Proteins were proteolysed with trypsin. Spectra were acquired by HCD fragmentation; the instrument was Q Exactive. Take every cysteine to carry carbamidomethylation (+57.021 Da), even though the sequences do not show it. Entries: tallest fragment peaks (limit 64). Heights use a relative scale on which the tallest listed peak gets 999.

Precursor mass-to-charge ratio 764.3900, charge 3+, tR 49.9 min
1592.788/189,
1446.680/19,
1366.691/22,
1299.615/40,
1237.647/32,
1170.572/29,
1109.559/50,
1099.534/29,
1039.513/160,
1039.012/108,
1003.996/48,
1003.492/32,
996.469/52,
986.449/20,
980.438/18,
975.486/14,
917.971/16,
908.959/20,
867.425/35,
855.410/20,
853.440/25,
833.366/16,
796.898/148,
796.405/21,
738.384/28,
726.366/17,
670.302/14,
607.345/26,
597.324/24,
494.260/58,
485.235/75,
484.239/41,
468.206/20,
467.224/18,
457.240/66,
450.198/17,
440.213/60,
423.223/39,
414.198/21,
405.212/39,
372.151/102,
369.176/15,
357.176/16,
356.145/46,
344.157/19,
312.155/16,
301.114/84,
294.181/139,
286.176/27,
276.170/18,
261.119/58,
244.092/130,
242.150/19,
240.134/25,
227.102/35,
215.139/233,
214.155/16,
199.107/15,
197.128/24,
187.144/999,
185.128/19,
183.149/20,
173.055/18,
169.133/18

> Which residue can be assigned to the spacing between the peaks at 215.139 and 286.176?
Taking the difference yields 71.037, in agreement with alanine (A), residue mass 71.037.

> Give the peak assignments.
294.181 -> y2, 423.223 -> y3, 494.260 -> y4, 607.345 -> y5, 738.384 -> y6, 867.425 -> y7, 996.469 -> y8, 1109.559 -> y9, 1237.647 -> y10, 1366.691 -> y11, 1592.788 -> y13, 796.898 -> y13++, 853.440 -> y14++, 1003.492 -> y17++, 1039.012 -> y18++, 215.139 -> b2, 286.176 -> b3, 276.170 -> y2-H2O, 405.212 -> y3-H2O, 908.959 -> y15-NH3++, 197.128 -> b2-H2O, 440.213 -> b5-H2O, 187.144 -> a2, 173.055 -> internal GD, 185.128 -> internal IA, 199.107 -> internal PQ[+0.9840]-CO, 214.155 -> internal QL-CO, 227.102 -> internal PQ[+0.9840], 242.150 -> internal QL, 244.092 -> internal DQ, 301.114 -> internal GDQ, 356.145 -> internal PQ[+0.9840]E, 357.176 -> internal DQL, 372.151 -> internal AGDQ, 414.198 -> internal GDQL, 484.239 -> internal PQ[+0.9840]EK, 597.324 -> internal PQ[+0.9840]EKL, 726.366 -> internal PQ[+0.9840]EKLE, 1003.996 -> y17++ iso1, 1039.513 -> y18++ iso1

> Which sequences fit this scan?
TIAGDQLPQ[+0.9840]EKLEEMLAEFK
ID confidence: good
Close rivals: none

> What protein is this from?
8-amino-7-oxononanoate synthase (COPRO5265_1289, B5Y9Z4, Coprothermobacter proteolyticus), residues 77 to 96.

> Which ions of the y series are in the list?
y2, y3, y4, y5, y6, y7, y8, y9, y10, y11, y13, y14, y17 and y18.

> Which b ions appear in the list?
b2 and b3.

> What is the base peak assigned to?
Assignment for m/z 187.144: a2, i.e. the first 2 residues (TI), charge 1+, minus CO.